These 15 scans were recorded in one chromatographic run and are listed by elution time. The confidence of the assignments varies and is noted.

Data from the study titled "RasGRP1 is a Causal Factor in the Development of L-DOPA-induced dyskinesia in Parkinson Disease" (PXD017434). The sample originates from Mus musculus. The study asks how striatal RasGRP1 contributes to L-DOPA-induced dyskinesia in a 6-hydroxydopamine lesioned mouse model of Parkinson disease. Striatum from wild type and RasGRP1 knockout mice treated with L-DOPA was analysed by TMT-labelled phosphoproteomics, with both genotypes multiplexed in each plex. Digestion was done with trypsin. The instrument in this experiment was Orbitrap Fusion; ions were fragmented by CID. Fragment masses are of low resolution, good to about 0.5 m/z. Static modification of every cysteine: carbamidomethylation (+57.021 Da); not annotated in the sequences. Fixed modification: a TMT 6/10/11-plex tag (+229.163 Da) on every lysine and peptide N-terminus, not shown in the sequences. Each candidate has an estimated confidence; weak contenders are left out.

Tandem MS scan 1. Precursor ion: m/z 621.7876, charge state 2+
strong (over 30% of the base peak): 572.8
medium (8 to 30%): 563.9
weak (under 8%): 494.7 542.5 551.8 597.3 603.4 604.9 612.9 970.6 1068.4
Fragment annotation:
precursor-H3PO4++ 572.8
precursor-H2O++ 612.9
b3-H3PO4 542.5
b7 1068.4
y5 603.4
b7-H3PO4 970.6
Candidates, best first: {"RSS[+79.9663]PESDR": "70%", "RS[+79.9663]SPESDR": "20%", "other": "10%"}
The peaks do not settle the modification site.

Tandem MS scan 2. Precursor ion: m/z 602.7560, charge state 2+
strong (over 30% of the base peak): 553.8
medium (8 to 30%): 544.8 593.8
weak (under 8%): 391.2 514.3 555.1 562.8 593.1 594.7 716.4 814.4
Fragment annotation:
precursor-H3PO4++ 553.8
precursor-H2O++ 593.8
y3 391.2
y5 593.1
b3-H3PO4 514.3
b5 814.4
b5-H3PO4 716.4
Candidates, best first: {"TNS[+79.9663]SDSER": "50%", "T[+79.9663]NSSDSER": "35%", "TNSS[+79.9663]DSER": "5%"}
The peaks do not settle the modification site.

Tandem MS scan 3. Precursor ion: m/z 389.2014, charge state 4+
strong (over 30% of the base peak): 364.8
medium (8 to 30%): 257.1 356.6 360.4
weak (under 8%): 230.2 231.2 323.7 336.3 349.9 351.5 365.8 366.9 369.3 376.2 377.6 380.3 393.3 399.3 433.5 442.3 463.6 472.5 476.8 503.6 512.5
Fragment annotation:
precursor-H3PO4++++ 364.8
y1 376.2
b8-H3PO4++ 472.5
b6++ 442.3
Candidates, best first: {"RGSGS[+79.9663]ESAHK": "65%", "RGS[+79.9663]GSESAHK": "35%"}
The peaks do not settle the modification site.

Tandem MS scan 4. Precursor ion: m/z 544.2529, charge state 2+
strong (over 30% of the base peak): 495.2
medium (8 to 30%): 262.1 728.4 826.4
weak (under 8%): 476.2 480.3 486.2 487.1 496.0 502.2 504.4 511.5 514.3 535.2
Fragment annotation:
precursor-H3PO4++ 495.2
y2 262.1
b5 826.4
b5-H3PO4 728.4
precursor-H2O++ 535.2
y4 476.2
b3-H3PO4 514.3
Candidates, best first: {"QS[+79.9663]SVDSR": "45%", "QSS[+79.9663]VDSR": "45%"}
The peaks do not settle the modification site.

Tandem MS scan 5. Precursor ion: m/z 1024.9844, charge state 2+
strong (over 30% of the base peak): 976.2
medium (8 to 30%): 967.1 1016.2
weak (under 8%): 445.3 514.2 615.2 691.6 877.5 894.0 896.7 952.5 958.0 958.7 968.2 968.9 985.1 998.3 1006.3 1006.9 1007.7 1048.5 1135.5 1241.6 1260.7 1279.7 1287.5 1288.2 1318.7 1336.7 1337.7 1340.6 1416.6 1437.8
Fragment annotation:
precursor-H3PO4++ 976.2
precursor-H2O++ 1016.2
y6 691.6
b3-H3PO4 514.2
y15 1437.8
b12-H3PO4 1260.7
b4-H3PO4 615.2
Candidates, best first: {"TNS[+79.9663]TGGSSGNSVGGGSGK": "70%", "T[+79.9663]NSTGGSSGNSVGGGSGK": "10%", "TNST[+79.9663]GGSSGNSVGGGSGK": "5%", "other": "15%"}
The peaks do not settle the modification site.

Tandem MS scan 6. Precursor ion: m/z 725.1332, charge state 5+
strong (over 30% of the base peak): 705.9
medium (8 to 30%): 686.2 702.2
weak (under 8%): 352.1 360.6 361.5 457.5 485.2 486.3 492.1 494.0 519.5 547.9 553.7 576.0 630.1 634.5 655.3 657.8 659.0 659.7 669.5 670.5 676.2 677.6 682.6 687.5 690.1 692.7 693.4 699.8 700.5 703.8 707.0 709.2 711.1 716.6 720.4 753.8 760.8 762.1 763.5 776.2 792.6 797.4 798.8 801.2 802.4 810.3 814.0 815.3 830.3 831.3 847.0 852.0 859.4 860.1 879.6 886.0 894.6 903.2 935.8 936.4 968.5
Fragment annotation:
precursor-H3PO4^5 705.9
b11-H3PO4++ 686.2
y6-H2O 702.2
y13++ 894.6
Candidates, best first: {"S[+79.9663]ASQERSLDEGVS[+79.9663]VEGEKEHEPHSSHR": "25%", "SAS[+79.9663]QERSLDEGVS[+79.9663]VEGEKEHEPHSSHR": "20%", "SASQERS[+79.9663]LDEGVS[+79.9663]VEGEKEHEPHSSHR": "10%", "S[+79.9663]ASQERS[+79.9663]LDEGVSVEGEKEHEPHSSHR": "10%", "other": "35%"}
The peaks do not settle the modification site.

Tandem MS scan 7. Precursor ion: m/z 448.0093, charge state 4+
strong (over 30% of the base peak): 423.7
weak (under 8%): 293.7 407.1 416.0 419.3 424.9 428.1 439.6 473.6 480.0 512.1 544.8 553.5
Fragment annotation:
precursor-H3PO4++++ 423.7
y5++ 553.5
b3-H3PO4++ 293.7
Candidates, best first: {"RMS[+79.9663]FQKPK": "99%"}
Monoisotopic mass: 1788.0090 Da
Mass error: -0.5 ppm

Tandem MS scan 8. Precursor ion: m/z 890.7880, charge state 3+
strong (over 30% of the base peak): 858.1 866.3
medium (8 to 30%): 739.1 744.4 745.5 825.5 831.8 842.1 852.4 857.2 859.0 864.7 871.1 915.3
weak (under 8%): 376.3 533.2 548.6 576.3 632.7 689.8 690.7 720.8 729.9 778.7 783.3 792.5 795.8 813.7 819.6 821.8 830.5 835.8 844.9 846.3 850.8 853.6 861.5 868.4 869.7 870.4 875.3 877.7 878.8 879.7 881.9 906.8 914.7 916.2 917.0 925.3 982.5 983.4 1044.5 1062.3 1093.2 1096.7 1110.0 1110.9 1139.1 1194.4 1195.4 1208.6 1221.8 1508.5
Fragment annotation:
precursor-H3PO4+++ 858.1
y5 744.4
b9++ 739.1
b12-H3PO4++ 831.8
y5 isotope 745.5
b13-H3PO4++ 915.3
b11++ 844.9
y9-H3PO4 1096.7
b11-H3PO4++ 795.8
y7 982.5
b15++ 1062.3
y1 376.3
y7 isotope 983.4
b7-H3PO4++ 576.3
Candidates, best first: {"KSHSS[+79.9663]PSLNPDAS[+79.9663]PVTAK": "60%", "KSHS[+79.9663]SPSLNPDAS[+79.9663]PVTAK": "20%", "KS[+79.9663]HSSPSLNPDAS[+79.9663]PVTAK": "15%", "KSHSSPS[+79.9663]LNPDAS[+79.9663]PVTAK": "5%"}
The peaks do not settle the modification site.

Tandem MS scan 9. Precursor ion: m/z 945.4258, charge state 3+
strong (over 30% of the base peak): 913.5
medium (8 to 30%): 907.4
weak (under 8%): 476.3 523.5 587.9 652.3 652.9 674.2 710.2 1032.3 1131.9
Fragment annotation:
y10++ 710.2
y7++ 523.5
y4 476.3
b4 674.2
Candidates, best first: {"EGEEPTVYS[+79.9663]DDEEPKDETAR": "35%", "EGEEPT[+79.9663]VYSDDEEPKDETAR": "30%", "EGEEPTVY[+79.9663]SDDEEPKDETAR": "25%"}
The peaks do not settle the modification site.

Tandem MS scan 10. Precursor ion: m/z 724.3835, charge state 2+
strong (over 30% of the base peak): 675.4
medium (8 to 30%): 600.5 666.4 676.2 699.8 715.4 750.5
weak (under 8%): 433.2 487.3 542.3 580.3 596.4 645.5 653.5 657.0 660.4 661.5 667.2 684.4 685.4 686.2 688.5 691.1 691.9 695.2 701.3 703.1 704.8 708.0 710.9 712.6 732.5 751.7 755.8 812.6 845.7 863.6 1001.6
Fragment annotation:
precursor-H3PO4++ 675.4
b4-H3PO4 600.5
y5 750.5
precursor-H2O++ 715.4
b3-H3PO4 487.3
y6 863.6
Candidates, best first: {"TSS[+79.9663]LPGYGK": "55%", "TS[+79.9663]SLPGYGK": "25%", "T[+79.9663]SSLPGYGK": "15%"}
The peaks do not settle the modification site.

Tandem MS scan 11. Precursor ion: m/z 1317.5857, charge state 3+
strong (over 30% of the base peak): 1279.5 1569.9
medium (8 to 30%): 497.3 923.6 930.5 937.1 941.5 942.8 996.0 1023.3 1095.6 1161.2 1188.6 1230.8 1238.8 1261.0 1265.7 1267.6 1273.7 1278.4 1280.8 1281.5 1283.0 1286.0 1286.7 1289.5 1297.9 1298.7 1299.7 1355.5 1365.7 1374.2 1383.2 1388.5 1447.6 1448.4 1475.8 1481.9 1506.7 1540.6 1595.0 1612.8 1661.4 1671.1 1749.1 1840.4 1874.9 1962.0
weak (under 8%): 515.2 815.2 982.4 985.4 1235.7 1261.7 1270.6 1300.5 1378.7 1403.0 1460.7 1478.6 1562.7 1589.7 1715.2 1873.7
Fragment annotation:
y24++ 1279.5
b7 941.5
b23++ 1238.8
y13 1475.8
y28-H2O++ 1448.4
b11 1297.9
b13 1481.9
y10 1188.6
b18++ 996.0
b7-H2O 923.6
y12 1388.5
y8 930.5
y5-H3PO4 515.2
y19-H3PO4++ 982.4
y23++ 1235.7
y17 1873.7
Candidates, best first: {"GEHSSTLPASTPSYTSGTSPTSLSSLEEDSDSS[+79.9663]PSR": "55%", "GEHSSTLPASTPSYTSGTSPTSLSSLEEDSDS[+79.9663]SPSR": "15%", "GEHSSTLPASTPSYTSGTSPTSLSSLEEDSDSSPS[+79.9663]R": "15%", "other": "15%"}
The peaks do not settle the modification site.

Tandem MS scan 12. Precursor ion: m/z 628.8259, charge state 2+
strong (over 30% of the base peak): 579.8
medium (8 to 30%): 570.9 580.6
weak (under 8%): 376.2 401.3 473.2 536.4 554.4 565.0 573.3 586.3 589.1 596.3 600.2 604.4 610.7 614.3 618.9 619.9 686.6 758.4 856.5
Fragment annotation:
precursor-H3PO4++ 579.8
b3 570.9
precursor-H2O++ 619.9
y3 401.3
b3-H3PO4 473.2
y6 686.6
b6 856.5
b6-H3PO4 758.4
b4-H3PO4 586.3
Candidates, best first: {"SSS[+79.9663]LGDLLR": "30%", "SS[+79.9663]SLGDLLR": "30%", "S[+79.9663]SSLGDLLR": "30%"}
The peaks do not settle the modification site.

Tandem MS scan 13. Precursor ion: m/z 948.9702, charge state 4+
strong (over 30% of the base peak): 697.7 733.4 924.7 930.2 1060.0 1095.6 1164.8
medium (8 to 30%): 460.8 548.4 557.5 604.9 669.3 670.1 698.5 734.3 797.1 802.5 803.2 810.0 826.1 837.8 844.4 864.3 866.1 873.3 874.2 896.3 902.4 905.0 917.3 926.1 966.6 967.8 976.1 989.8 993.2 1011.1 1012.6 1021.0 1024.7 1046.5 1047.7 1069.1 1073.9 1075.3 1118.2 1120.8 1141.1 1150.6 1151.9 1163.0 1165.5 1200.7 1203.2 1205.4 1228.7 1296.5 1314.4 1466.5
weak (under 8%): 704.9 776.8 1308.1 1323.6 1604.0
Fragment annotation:
y23++ 1164.8
b10++ or b11-H3PO4++ 733.4
b17++ or b6 1095.6
b14++ 930.2
precursor-H3PO4++++ 924.7
b9++ 697.7
b13++ 874.2
y16++ 802.5
b6++ 548.4
b16-H3PO4++ 1011.1
y19++ 967.8
b8++ 669.3
y25++ 1228.7
y17++ 837.8
y18++ 902.4
y11 1150.6
b7++ 604.9
y16 1604.0
y23+++ 776.8
Candidates, best first: {"WRS[+79.9663]QEVLEGAPLALMQAPVGLSPHPEGCPGSGR": "90%"}
Monoisotopic mass: 3791.8480 Da
Mass error: +1.0 ppm

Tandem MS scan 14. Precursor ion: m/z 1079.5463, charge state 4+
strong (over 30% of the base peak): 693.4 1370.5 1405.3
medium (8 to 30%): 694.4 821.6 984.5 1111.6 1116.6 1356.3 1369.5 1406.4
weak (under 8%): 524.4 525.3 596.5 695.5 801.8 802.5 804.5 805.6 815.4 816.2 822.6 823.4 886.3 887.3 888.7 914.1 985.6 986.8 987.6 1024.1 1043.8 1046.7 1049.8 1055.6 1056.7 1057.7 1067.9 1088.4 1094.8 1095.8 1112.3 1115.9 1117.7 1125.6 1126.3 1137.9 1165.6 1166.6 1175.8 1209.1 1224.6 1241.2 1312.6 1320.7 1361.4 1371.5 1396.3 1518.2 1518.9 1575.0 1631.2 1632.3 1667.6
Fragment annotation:
y4 693.4
y4 isotope 694.4
b19++ 1369.5
y6 984.5
y5 821.6
y7 1055.6
y5 isotope 822.6
b18++ 1312.6
y3 596.5
Candidates, best first: {"ENIWDGVTTKTFCGT[+79.9663]PDYIAPEIIAYQPYGK": "60%", "ENIWDGVTTKT[+79.9663]FCGTPDYIAPEIIAYQPYGK": "10%", "ENIWDGVT[+79.9663]TKTFCGTPDYIAPEIIAYQPYGK": "5%", "ENIWDGVTTKTFCGTPDY[+79.9663]IAPEIIAYQPYGK": "5%", "other": "20%"}
The peaks do not settle the modification site.

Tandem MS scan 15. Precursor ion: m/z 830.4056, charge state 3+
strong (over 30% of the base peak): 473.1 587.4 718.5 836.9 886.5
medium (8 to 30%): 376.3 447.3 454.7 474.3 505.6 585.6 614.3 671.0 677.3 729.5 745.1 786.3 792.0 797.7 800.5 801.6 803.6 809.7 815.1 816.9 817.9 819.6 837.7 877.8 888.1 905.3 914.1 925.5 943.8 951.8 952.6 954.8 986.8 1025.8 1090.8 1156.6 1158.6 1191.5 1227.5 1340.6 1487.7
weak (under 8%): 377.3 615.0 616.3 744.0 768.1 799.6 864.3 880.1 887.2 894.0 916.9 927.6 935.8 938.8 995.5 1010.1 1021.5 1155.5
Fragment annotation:
y2 473.1
b14++ 886.5
b13++ 836.9
y4 718.5
y3 587.4
y1 376.3
b10++ 671.0
b10 1340.6
b11 1487.7
y2 isotope 474.3
y5-NH3 800.5
b9++ 614.3
b8 1156.6
b9 1227.5
y5-H2O 799.6
y16-H3PO4++ 995.5
y1 isotope 377.3
Candidates, best first: {"GDS[+79.9663]ETDLEALFNAVMNPK": "65%", "GDSET[+79.9663]DLEALFNAVMNPK": "35%"}
The peaks do not settle the modification site.